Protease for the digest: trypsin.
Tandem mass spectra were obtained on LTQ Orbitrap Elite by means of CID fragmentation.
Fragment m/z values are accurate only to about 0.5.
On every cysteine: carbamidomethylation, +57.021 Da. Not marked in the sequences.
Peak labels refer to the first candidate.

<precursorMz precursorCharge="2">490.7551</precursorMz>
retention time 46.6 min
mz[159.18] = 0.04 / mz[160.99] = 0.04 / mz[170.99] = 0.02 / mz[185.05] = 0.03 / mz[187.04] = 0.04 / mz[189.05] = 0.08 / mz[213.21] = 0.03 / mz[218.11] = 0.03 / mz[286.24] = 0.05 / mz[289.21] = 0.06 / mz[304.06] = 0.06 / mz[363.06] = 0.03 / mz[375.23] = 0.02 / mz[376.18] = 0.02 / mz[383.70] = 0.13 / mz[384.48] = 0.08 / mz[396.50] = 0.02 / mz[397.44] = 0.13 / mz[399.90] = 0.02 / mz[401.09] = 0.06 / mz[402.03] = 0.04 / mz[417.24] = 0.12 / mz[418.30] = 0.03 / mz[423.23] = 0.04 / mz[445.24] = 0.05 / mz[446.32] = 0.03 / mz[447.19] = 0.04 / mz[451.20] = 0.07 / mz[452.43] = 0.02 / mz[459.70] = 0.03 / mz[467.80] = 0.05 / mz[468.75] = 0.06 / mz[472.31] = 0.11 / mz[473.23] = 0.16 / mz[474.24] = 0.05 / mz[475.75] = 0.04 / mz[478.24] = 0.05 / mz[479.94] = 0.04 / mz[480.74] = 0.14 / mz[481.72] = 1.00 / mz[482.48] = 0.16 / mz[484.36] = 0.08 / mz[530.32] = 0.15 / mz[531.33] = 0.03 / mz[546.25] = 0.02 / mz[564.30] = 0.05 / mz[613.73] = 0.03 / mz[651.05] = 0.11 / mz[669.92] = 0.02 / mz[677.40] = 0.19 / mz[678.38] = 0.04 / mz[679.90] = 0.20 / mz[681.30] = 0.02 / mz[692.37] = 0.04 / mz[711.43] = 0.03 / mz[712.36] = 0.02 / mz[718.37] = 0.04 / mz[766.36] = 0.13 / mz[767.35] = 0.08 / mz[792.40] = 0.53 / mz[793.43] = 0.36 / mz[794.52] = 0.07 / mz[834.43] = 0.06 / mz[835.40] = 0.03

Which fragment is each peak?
{"y2 +AK": 218.11, "y3 +A": 289.21, "y4 +Q": 417.24, "y5 +I": 530.32, "y6 +F": 677.40, "y7 +D": 792.40, "b2 +ST": 189.05, "b3 +D": 304.06, "b4 +F": 451.20, "b5 +I": 564.30, "b6 +Q": 692.37, "b8 +AA": 834.43, "b2-H2O": 170.99, "b5-H2O": 546.25, "a2": 160.99, "a4": 423.23, "precursor-H2O++": 481.72, "y4 iso1": 418.30, "y5 iso1": 531.33, "y6 iso1": 678.38, "b8 iso1": 835.40}

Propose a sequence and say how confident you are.
1) STDFIQAAK, probability 0.99